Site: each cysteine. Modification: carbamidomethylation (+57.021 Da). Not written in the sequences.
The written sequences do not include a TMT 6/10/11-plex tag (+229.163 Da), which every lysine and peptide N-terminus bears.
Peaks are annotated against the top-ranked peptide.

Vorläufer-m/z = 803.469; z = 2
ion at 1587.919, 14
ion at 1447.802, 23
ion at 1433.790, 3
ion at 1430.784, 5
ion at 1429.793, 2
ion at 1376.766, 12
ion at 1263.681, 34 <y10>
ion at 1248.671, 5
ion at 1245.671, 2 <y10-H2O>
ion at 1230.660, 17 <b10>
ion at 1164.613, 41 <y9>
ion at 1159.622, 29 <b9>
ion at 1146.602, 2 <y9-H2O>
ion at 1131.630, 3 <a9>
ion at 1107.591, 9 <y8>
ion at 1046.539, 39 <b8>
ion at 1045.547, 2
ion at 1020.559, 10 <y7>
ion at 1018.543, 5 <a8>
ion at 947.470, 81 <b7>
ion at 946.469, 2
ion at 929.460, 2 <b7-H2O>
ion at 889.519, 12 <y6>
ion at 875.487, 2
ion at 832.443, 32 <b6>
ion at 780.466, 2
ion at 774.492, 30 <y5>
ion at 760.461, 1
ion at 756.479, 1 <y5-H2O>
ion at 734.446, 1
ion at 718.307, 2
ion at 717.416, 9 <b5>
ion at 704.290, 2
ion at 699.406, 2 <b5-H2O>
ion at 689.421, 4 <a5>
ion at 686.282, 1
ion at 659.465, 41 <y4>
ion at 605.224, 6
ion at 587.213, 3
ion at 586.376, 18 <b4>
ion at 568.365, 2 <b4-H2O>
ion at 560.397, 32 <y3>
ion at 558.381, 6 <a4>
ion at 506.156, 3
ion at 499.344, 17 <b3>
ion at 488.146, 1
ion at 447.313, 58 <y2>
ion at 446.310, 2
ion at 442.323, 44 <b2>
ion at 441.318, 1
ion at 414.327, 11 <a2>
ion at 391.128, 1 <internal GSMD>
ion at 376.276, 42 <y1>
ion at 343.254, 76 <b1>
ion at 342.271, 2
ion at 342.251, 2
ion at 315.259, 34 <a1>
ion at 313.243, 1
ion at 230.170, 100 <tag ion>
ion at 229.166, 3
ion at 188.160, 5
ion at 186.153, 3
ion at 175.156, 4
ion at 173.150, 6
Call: LVGSMDDVIAK (99%)
Modifications: only the fixed ones; Elemental formula: C65[13C]8H126N14[15N]2O21S; Calculated mass: 1604.9213 Da; Intensity explained: 87%; Bonds covered: 10 of 10; Taxon: Staphylococcus aureus

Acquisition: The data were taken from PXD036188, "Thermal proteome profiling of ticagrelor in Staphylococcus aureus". Biological source: Staphylococcus aureus. The digest was prepared with trypsin. Instrument | Q Exactive.